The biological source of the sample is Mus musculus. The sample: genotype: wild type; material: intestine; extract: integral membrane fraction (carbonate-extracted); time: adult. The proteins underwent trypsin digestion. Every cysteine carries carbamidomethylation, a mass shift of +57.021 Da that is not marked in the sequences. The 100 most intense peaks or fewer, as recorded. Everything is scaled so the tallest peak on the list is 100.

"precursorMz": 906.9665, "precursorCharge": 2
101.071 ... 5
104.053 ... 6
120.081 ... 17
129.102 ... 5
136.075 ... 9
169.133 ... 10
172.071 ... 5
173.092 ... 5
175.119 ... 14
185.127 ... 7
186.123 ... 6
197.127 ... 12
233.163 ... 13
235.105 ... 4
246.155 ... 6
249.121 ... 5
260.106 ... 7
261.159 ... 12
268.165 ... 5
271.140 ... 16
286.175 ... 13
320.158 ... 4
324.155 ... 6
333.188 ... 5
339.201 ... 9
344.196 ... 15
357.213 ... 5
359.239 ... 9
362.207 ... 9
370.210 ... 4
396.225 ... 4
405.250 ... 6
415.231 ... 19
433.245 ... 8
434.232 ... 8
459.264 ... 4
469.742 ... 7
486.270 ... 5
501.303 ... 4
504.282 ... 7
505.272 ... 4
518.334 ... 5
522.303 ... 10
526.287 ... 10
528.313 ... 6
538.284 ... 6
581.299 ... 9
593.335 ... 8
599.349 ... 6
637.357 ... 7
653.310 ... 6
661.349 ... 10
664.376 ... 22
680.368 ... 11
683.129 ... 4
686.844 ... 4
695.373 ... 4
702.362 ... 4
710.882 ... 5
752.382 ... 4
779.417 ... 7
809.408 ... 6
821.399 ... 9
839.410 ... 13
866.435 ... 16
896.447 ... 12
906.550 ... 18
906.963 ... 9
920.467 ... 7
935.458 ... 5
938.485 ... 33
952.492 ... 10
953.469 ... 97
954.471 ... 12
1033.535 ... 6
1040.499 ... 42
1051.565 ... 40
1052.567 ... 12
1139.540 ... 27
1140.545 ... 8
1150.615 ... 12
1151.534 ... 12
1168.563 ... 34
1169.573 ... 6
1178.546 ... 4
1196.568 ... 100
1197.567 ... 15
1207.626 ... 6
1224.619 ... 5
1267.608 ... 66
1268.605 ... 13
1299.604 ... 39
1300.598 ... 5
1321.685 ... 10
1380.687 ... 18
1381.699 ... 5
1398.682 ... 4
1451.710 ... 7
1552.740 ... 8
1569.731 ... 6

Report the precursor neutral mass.
Result 1811.918 Da; calc: (m/z − 1.00728) × 2.

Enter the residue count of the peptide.
The peptide has 17 residues.

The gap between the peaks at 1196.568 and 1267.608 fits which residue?
The step is 71.040; alanine (A) has residue mass 71.037 and matches it.

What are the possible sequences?
1) LFTALAGWGSEVFTTGR [firm, 99%]

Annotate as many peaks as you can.
  1196.568 y11+
  953.469 y9+
  1267.608 y12+
  1139.540 y10+
  415.231 b4-H2O+
  1380.687 y13+
  120.081 Imm-F
  1197.567 y11+ isotope
  344.196 b3-H2O+
  175.119 y1+
  233.163 a2+
  1268.605 y12+ isotope
  286.175 int TAL
  896.447 y8+
  954.471 y9+ isotope
  261.159 b2+
  680.368 y6+
  362.207 b3+
  906.963 prec++
  581.299 y5+
  433.245 b4+
  1140.545 y10+ isotope
  434.232 y4+
  1552.740 y15+
  185.127 int AL
  1451.710 y14+
  809.408 y7+
  528.313 b5-H2O+
  599.349 b6-H2O+
  405.250 a4+
  268.165 int TAL-H2O
  357.213 int TALA
  173.092 int TA
  1381.699 y13+ isotope
  935.458 y9-H2O+
  333.188 y3+
  249.121 int FT
  320.158 int FTA
  1178.546 y11-H2O+
Probable second peptide in the scan: VPPETIDSVIVGNVMQSSSDAAYLAR [z=3] - b2+ 197.127, y2+ 246.155, y3+ 359.239, y4+ 522.303, y5+ 593.335, b6+ 637.357, y6+ 664.376, b7+ 752.382, b8+ 839.410, y8+ 866.435, b9+ 938.485, y10+ 1040.499, b10+ 1051.565, y15+ 1569.731